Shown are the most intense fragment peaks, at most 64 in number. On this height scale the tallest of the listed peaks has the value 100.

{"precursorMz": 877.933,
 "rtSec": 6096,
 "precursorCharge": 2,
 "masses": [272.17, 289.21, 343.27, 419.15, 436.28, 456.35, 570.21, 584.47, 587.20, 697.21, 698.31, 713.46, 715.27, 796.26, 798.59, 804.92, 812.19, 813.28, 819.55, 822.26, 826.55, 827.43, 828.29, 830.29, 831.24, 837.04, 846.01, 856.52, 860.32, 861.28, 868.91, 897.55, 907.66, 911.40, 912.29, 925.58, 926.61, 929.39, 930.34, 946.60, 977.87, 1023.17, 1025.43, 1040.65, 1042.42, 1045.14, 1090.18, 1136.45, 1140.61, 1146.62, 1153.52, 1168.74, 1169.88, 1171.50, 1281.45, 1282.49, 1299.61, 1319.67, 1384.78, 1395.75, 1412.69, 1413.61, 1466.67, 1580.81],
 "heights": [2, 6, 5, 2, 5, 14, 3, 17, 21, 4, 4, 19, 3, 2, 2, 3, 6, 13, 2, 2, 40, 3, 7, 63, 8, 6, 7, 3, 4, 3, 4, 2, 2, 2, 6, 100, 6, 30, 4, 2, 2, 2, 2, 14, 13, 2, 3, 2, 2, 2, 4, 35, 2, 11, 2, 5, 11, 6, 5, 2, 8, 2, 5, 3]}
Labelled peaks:
m/z 289.21: y2 +NR
m/z 436.28: y3 +M[+15.9949]
m/z 587.20: y4 +C[+47.9847]
m/z 715.27: y5 +Q
m/z 830.29: y6 +D
m/z 929.39: y7 +V
m/z 1042.42: y8 +I
m/z 1171.50: y9 +E
m/z 1299.61: y10 +Q
m/z 1412.69: y11 +L
m/z 343.27: b1 +[+229.1629]-L
m/z 456.35: b2 +L
m/z 584.47: b3 +Q
m/z 713.46: b4 +E
m/z 826.55: b5 +I
m/z 925.58: b6 +V
m/z 1040.65: b7 +D
m/z 1168.74: b8 +Q
m/z 1319.67: b9 +C[+47.9847]
m/z 1466.67: b10 +M[+15.9949]
m/z 1580.81: b11 +N
m/z 272.17: y2-NH3
m/z 419.15: y3-NH3
m/z 570.21: y4-NH3
m/z 697.21: y5-H2O
m/z 812.19: y6-H2O
m/z 813.28: y6-NH3
m/z 911.40: y7-H2O
m/z 912.29: y7-NH3
m/z 1025.43: y8-NH3
m/z 1153.52: y9-H2O
m/z 1282.49: y10-NH3
m/z 1395.75: y11-NH3
m/z 907.66: b6-H2O
m/z 798.59: a5
m/z 868.91: precursor-H2O²⁺
m/z 827.43: b5 M+1
m/z 831.24: y6 M+1
m/z 926.61: b6 M+1
m/z 930.34: y7 M+1
m/z 1169.88: b8 M+1
m/z 1413.61: y11 M+1
Proposed peptide: [+229.1629]-LLQEIVDQC[+47.9847]M[+15.9949]NR [probable]
PTMs: a TMT 6/10/11-plex tag on the N-terminus, trioxidation on C9 and oxidation on M10
Molecular formula: C68[13C]4H124N19[15N]O26S2
Matched intensity: 88%
Backbone bonds with an ion: 11 of 11
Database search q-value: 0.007
Organism: Homo sapiens

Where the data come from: The sample analysed here came from Homo sapiens. Recorded for this sample: fraction: 2. Protein digestion was performed with trypsin. Run on Orbitrap Fusion Lumos, fragmented with CID. Low-resolution MS/MS; allow 0.5 m/z on fragment masses.